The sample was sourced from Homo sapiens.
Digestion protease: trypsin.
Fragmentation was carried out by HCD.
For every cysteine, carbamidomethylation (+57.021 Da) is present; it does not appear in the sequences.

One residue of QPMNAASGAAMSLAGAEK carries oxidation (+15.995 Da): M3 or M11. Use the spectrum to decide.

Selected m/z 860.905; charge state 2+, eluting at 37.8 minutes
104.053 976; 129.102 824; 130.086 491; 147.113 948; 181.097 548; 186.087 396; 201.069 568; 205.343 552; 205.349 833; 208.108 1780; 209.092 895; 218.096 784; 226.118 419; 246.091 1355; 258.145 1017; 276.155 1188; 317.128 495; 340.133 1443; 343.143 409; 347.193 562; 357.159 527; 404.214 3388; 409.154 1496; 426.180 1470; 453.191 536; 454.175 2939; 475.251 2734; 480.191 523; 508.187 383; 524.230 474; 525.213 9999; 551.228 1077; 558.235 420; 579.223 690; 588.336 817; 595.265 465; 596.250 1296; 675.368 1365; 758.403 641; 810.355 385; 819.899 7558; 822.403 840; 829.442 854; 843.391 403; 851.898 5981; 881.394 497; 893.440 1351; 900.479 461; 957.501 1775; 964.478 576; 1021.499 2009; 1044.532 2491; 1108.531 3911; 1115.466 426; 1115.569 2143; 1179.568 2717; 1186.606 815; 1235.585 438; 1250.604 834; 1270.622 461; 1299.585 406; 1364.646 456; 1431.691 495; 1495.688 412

The evidence from y11 at 1021.499, y12 at 1108.531 and y13 at 1179.568 fits M11 and not M3. The modification is assigned to M11: QPMNAASGAAM(+15.99)SLAGAEK.

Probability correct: 0.99
Annotation: y1 at 147.113, y2 at 276.155, y3 at 347.193, y4 at 404.214, y5 at 475.251, y6 at 588.336, y7 at 675.368, y8 at 822.403, y9 at 893.440, y10 at 964.478, y11 at 1021.499, y12 at 1108.531, y13 at 1179.568, y14 at 1250.604, y15 at 1364.646, y16 at 1495.688, b2 at 226.118, b3 at 357.159, y1-18 at 129.102, y1-17 at 130.086, y2-18 at 258.145, y8-64 at 758.403, y9-64 at 829.442, y10-64 at 900.479, y11-64 at 957.501, y12-64 at 1044.532, y13-64 at 1115.569, y14-64 at 1186.606, y16-64 at 1431.691, b2-18 at 208.108, b2-17 at 209.092, b3-17 at 340.133, b4-18 at 453.191, b4-17 at 454.175, b5-18 at 524.230, b5-17 at 525.213, b6-18 at 595.265, b6-17 at 596.250, b9-18 at 810.355, b10-18 at 881.394, b12-18 at 1115.466, b14-18 at 1299.585, prec-18(2+) at 851.898, int NA at 186.087, int MN-28 at 218.096, int MN at 246.091, int MNA at 317.128, int PMN at 343.143, immonium M at 104.053